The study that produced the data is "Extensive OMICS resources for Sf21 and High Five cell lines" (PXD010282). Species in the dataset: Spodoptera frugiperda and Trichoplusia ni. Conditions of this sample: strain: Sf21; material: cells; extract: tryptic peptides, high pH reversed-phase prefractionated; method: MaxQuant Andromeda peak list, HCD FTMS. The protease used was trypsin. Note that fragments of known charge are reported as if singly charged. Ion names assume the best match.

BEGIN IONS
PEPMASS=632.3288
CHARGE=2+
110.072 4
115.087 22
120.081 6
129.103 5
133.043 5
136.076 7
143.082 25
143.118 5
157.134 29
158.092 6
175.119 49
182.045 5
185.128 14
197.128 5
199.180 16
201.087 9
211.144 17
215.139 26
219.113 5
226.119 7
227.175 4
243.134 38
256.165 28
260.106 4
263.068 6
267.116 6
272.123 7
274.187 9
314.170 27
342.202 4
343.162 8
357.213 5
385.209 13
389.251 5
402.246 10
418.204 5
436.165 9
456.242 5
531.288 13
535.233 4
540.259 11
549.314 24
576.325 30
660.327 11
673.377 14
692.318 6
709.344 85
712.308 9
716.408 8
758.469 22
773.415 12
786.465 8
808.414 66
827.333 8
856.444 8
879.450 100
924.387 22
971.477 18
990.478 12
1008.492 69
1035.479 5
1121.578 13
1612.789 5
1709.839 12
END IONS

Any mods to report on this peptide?
Yes, modified as follows: carbamidomethylation on C7.

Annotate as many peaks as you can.
ion	m/z
y1+ +R	175.119
y2+ +V	274.187
y3+ +Q	402.246
y4+ +F	549.314
y5+ +C[Carbamidomethyl]	709.344
y6+ +V	808.414
y7+ +A	879.450
y8+ +E	1008.492
y9+ +L	1121.578
b2+ +AA	143.082
b3+ +L	256.165
b4+ +E	385.209
b5+ +A	456.242
b9+	990.478
y1-NH3+	158.092
y5-NH3+	692.318
a2+	115.087
a4+	357.213
int AL-CO	157.134
int AL	185.128
int EA	201.087
int LE-CO	215.139
int LE	243.134
int VC[Carbamidomethyl]	260.106
int ALE	314.170
int C[Carbamidomethyl]FQ	436.165
int VC[Carbamidomethyl]FQ	535.233
imm(F)	120.081
imm(C(cam))	133.043

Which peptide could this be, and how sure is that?
AALEAVC[Carbamidomethyl]FQVR
Probability: 99%